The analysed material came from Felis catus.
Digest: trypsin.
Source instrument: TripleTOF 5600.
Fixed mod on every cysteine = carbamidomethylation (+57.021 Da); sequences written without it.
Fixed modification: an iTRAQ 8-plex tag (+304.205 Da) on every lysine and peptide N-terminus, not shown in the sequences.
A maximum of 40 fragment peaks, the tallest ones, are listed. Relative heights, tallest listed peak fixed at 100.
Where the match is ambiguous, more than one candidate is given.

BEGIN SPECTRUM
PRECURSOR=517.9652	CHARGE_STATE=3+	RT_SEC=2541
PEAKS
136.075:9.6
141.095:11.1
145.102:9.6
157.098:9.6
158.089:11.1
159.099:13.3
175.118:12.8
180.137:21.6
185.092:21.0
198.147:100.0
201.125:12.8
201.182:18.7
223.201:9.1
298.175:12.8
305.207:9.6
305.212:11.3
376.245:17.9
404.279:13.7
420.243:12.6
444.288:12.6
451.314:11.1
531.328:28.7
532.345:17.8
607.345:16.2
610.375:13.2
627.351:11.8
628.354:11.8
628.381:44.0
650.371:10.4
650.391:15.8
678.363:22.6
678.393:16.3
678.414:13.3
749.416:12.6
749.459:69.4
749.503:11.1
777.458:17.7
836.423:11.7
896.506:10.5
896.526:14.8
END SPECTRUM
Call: LNALGFSLEQR [probable, 90%]
Modifications: only the fixed ones | Elemental formula: C62[13C]7H114N19[15N]O20 | Monoisotopic mass: 1550.8723 Da | Share of listed intensity explained: 7% | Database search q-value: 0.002 | Taxon: Felis catus
Fragment assignments: 175.12 = y1, 836.42 = y7, 532.35 = b2, 305.21 = whole tag